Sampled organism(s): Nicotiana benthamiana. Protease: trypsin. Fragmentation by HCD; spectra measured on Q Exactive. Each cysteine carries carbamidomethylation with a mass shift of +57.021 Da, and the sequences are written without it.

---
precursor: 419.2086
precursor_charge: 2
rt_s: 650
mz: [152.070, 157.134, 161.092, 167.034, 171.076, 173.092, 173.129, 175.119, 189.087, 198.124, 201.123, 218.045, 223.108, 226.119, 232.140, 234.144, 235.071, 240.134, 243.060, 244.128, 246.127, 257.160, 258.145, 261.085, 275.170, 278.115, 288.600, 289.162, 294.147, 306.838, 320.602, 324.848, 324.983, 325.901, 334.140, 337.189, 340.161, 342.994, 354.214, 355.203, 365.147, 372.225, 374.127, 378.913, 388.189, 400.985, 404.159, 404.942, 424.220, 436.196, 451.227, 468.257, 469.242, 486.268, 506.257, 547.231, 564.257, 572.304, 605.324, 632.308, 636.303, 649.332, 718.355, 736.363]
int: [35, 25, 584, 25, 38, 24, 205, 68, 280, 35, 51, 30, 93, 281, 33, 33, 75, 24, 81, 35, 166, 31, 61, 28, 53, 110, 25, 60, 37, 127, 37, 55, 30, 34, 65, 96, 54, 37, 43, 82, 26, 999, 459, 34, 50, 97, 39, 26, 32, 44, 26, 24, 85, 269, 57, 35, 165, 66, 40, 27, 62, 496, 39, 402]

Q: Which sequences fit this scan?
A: TSYNPQK
Reliability: 99%

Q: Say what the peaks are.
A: y3 (372.225), a2 (161.092), y5 (649.332), y6 (736.363), internal-PQ (226.119), b2 (189.087), y4 (486.268), internal-YN (278.115), y4-17 (469.242), b3-18 (334.140), y2-17 (258.145), internal-NPQ (340.161), y2 (275.170), y3-18 (354.214), y6-18 (718.355), b2-18 (171.076), internal-PQ-28 (198.124), y2-18 (257.160), y5-17 (632.308), internal-SYN (365.147), y4-18 (468.257)

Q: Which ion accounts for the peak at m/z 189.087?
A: m/z 189.087: b2, the first 2 residues (TS), charge 1+.

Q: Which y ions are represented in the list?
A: y2, y3, y4, y5 and y6.

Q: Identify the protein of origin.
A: RPM1-interacting protein 4 (RIN4, A0A1P8SF00), residues 244 to 250.